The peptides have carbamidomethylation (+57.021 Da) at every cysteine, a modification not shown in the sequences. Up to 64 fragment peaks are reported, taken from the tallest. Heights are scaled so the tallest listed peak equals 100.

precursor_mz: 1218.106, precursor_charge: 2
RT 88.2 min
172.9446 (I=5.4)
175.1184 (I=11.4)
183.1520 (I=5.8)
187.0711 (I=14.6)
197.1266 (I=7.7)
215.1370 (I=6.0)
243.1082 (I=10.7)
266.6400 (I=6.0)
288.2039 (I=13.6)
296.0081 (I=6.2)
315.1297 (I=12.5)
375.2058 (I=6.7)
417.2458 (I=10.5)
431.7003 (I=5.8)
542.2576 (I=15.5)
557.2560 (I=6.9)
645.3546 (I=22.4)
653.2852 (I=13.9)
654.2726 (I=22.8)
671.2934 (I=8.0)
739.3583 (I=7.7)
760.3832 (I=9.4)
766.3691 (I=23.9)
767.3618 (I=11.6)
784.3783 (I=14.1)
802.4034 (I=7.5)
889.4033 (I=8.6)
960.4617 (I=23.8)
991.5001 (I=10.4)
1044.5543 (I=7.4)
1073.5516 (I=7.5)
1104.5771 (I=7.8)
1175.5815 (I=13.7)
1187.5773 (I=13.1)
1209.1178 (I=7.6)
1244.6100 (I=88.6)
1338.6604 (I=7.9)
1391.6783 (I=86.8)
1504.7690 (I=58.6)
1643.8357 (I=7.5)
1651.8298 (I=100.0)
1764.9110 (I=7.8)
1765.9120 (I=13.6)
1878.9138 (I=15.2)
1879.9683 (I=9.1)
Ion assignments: y1 +R at 175.1184, y2 +L at 288.2039, y3 +E at 417.2458, y5 +VE at 645.3546, y6 +D at 760.3832, y8 +AE at 960.4617, y9 +L at 1073.5516, y10 +N at 1187.5773, y11 +G at 1244.6100, y12 +F at 1391.6783, y13 +L at 1504.7690, y14 +F at 1651.8298, y15 +I at 1764.9110, b5 at 557.2560, b6 +N at 671.2934, b7 +I at 784.3783, b6-H2O at 653.2852, b6-NH3 at 654.2726, b7-H2O at 766.3691, b7-NH3 at 767.3618, a2 at 215.1370, internal GE at 187.0711, internal QN at 243.1082, internal GEQ at 315.1297, y15 M+1 at 1765.9120
Best candidate: EIGEQNIFLFGNLAEDVEELR
Probability correct: 0.99
Mods: none; Molecular formula: C108H167N27O37; Calculated monoisotopic mass: 2434.2016 Da; Backbone bonds with an ion: 14 of 20; Protein: Alpha-1,4 glucan phosphorylase (ASPBRDRAFT_671154, A0A1L9UPZ3); Location: 752-772; Protein's organism: Aspergillus brasiliensis; Neutral mass: 2434.197 Da

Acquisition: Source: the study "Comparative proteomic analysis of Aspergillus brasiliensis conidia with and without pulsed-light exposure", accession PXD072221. Derived from Aspergillus brasiliensis CBS 101740. The proteins underwent trypsin digestion. These spectra were measured on Q Exactive HF.